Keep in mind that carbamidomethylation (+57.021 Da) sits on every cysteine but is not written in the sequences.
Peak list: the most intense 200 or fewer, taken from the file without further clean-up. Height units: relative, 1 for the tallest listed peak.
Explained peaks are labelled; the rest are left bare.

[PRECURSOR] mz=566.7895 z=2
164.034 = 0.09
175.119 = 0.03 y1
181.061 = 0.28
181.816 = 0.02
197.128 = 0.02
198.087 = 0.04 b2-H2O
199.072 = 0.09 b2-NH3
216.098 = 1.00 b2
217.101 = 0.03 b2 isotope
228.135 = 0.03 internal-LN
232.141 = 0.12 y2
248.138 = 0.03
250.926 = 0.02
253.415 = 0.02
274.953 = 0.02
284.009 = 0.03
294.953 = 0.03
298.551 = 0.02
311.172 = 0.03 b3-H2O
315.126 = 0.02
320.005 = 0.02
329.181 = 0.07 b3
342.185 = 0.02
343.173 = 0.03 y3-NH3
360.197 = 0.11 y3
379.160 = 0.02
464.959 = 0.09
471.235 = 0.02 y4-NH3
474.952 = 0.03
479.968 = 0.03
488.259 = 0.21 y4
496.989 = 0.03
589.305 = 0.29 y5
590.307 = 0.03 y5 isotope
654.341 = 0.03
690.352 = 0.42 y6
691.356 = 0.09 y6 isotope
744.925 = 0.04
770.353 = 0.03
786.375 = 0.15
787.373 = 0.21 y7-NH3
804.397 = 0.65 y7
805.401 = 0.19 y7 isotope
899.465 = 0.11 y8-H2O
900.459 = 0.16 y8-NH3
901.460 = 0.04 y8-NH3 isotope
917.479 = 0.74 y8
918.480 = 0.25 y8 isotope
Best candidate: SQLNTTQQGR (confidence 99%)
Calculated mass: 1131.5632 Da | Precursor error: +1.1 ppm | Intensity explained: 82% | Backbone bonds with an ion: 8 of 9 | Source protein: Aprataxin and PNK-like factor (APLF, Q8IW19) | Position in protein: 224-233 | Protein's organism: Homo sapiens | Neutral mass: 1131.564 Da

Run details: Sample species: Homo sapiens. Enzymatic digestion was performed using trypsin. The peptide ions were fragmented by HCD.